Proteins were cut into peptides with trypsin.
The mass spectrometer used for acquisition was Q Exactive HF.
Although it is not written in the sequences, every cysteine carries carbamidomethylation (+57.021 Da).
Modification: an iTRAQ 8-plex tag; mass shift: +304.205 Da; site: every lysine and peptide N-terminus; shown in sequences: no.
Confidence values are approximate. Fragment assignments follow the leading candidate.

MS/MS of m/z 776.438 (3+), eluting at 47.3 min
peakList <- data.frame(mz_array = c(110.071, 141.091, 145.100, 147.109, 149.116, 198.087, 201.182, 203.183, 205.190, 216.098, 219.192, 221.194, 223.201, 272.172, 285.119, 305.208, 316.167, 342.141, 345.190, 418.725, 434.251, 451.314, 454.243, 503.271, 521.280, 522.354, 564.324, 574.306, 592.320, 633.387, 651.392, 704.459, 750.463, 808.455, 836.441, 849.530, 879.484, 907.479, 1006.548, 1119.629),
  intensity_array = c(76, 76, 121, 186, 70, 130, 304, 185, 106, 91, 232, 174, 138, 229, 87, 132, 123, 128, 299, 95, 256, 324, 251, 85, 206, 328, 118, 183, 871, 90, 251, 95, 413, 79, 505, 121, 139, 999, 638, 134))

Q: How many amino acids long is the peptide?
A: Residue count: 17.

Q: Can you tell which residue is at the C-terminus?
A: K = lysine.

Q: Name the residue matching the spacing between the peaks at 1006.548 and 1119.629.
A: For a gap of 113.081, the match is leucine or isoleucine (L/I), with residue mass 113.084.

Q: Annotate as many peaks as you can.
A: y1 +K (451.314) | y2 +A (522.354) | y3 +E (651.392) | y4 +V (750.463) | y5 +V (849.530) | b1 +E (434.251) | b2 +S (521.280) | b3 +A (592.320) | b5 +PF (836.441) | b6 +A (907.479) | b7 +V (1006.548) | b8 +I (1119.629) | y3-H2O (633.387) | b2-H2O (503.271) | b3-H2O (574.306) | a3 (564.324) | a6 (879.484) | internal NT-H2O (198.087) | internal NT (216.098)

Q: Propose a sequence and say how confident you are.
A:
* ESAPFAVIGSNTVVEAK	very high, 99%